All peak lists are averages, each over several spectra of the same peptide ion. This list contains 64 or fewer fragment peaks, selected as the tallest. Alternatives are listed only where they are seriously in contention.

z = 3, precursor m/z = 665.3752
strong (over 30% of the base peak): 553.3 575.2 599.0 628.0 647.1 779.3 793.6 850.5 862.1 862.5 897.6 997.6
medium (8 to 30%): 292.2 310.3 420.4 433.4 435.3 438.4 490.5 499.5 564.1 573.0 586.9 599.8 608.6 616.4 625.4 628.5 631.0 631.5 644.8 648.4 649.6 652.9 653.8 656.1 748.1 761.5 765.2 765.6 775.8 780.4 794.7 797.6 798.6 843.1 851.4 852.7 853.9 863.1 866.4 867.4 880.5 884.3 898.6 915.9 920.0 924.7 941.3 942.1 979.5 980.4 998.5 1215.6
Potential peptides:
#1 ISAHGFLASIFAILDKYK [very strong]
Elemental formula: C96H148N22O24; Share of listed intensity explained: 57%; From protein: Aspartokinase (hom3, O60163); Taxon: Schizosaccharomyces pombe; Order not fixed by the main ion series: F6-F11
Assigned peaks:
310.3 → y2
438.4 → y3
553.3 → y4
850.5 → y7
765.2 → y13^2+
793.6 → y14^2+
862.1 → y15^2+
575.2 → y15^3+
897.6 → y16^2+
599.0 → y16^3+
941.3 → y17^2+
628.0 → y17^3+
573.0 → b11^2+
1215.6 → b12
608.6 → b12^2+
843.1 → b16^2+
924.7 → b17^2+
292.2 → y2-H2O
648.4 → y5-H2O
761.5 → y6-H2O
656.1 → b13-H2O^2+
499.5 → b10^2+ or y8^2+
779.3 → b15^2+ or y6
979.5 → b10-H2O or y8-H2O
997.6 → y8 or b10
851.4 → y7 isotope

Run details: Organism: Schizosaccharomyces pombe. Note that fragmentation was by CID. Fragment tolerance: 0.5 m/z.